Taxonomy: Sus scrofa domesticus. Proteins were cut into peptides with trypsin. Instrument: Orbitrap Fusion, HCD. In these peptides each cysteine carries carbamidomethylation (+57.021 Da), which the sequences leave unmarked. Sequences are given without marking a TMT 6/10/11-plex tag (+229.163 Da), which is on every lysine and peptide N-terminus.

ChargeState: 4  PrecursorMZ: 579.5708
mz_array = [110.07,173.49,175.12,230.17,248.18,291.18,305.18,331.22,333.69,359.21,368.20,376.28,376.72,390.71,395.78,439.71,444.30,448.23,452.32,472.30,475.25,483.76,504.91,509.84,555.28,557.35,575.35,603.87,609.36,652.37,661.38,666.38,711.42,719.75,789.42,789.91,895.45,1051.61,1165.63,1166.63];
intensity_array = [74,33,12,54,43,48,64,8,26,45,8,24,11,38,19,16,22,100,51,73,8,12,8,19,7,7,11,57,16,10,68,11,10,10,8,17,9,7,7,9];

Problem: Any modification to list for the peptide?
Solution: No modification to report.

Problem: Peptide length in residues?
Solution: Number of residues: 15.

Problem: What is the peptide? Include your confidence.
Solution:
1) EIHGNDVDGMDLGKK (prob. 99%)

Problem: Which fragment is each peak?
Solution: 448.23 (b6^2+); 110.07 (imm. H); 472.30 (b2); 661.38 (y8^2+); 305.18 (b3^2+); 603.87 (y7^2+); 230.17 (cleaved tag); 452.32 (y4^2+); 359.21 (b1); 390.71 (b5^2+); 333.69 (b4^2+); 376.28 (y1); 444.30 (a2); 395.78 (y3^2+); 509.84 (y5^2+); 609.36 (b3); 439.71 (b6-NH3^2+); 575.35 (y6^2+); 666.38 (b4); 652.37 (y8-H2O^2+); 895.45 (b6); 331.22 (a1); 555.28 (b8^2+)

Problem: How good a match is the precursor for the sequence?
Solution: By calculation the m/z is 579.5713, which means an error of -0.8 ppm.